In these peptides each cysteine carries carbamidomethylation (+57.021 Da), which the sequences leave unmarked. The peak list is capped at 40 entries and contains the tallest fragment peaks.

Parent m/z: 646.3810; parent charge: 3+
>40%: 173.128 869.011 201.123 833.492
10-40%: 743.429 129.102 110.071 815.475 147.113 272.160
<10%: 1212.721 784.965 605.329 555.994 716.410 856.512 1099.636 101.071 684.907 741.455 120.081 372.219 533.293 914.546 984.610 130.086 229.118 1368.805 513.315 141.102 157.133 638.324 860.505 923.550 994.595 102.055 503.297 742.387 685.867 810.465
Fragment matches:
102.055 → E immonium
129.102 → y1-H2O
130.086 → y1-NH3
147.113 → y1
173.128 → a2
201.123 → b2
272.160 → b3
372.219 → y7²⁺
533.293 → y5
555.994 → y16³⁺
684.907 → y13²⁺
741.455 → y14²⁺
743.429 → y7
784.965 → y15²⁺
833.492 → y16²⁺
856.512 → y8
869.011 → y17²⁺
984.610 → y9
1099.636 → y10
1212.721 → y11
1368.805 → y13
Candidate: TVAPSLGVLDKLPIGETVK
Est. probability: 99%
Monoisotopic mass: 1936.1245 Da | Precursor error: -1.7 ppm | Matched intensity: 79% | Backbone bonds with an ion: 12 of 18 | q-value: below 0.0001 | Order taken from the database: T1-V2, G7-V8, P13-I14, G15-V18
Likely co-fragmented peptide: VELQNAANGEVVNVGWIK (3+, m/z 647.34): b2 229.118, y4 503.297, y6 716.410, y7 815.475, y8 914.546

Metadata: Proteins were subjected to digestion with trypsin. The peptide ions were fragmented by HCD; the mass spectrometer was Orbitrap Exploris 480.